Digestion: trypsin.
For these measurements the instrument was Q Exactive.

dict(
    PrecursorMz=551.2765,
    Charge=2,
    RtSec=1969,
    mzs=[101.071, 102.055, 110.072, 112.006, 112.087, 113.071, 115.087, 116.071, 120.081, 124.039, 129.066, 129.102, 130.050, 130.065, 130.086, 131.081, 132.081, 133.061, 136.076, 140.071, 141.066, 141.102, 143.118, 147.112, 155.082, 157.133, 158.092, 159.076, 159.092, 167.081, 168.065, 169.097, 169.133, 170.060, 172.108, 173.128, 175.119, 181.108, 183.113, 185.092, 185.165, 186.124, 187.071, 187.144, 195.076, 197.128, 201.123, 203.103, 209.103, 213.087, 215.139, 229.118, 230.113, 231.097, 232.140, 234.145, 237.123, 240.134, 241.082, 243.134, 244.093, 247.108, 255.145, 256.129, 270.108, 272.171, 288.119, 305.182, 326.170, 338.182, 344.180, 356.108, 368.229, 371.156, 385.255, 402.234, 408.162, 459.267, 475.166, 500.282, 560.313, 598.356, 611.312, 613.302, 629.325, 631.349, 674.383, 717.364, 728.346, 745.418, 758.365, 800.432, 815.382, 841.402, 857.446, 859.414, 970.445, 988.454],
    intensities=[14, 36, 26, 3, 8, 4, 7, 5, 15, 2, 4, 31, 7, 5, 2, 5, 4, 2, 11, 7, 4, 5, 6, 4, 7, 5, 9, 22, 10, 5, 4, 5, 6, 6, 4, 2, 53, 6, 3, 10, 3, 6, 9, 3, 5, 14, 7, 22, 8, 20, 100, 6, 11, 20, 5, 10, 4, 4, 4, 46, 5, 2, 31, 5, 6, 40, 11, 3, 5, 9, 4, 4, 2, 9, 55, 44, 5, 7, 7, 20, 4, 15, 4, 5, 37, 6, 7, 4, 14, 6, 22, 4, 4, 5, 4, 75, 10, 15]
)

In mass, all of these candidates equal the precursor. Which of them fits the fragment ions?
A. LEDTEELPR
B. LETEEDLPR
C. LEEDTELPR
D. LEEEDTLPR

Choice B (LETEEDLPR).

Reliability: secure, 99%
Matched peaks: 175.119: y1 | 272.171: y2 | 385.255: y3 | 500.282: y4 | 629.325: y5 | 758.365: y6 | 859.414: y7 | 988.454: y8 | 243.134: b2 | 344.180: b3 | 158.092: y1-NH3 | 255.145: y2-NH3 | 368.229: y3-NH3 | 611.312: y5-H2O | 841.402: y7-H2O | 970.445: y8-H2O | 326.170: b3-H2O | 215.139: a2 | 201.123: internal DL-CO | 203.103: internal ET-CO | 213.087: internal ET-H2O | 229.118: internal DL | 231.097: internal ET | 475.166: internal TEED | 102.055: Imm-E | 112.087: Imm-R-NH3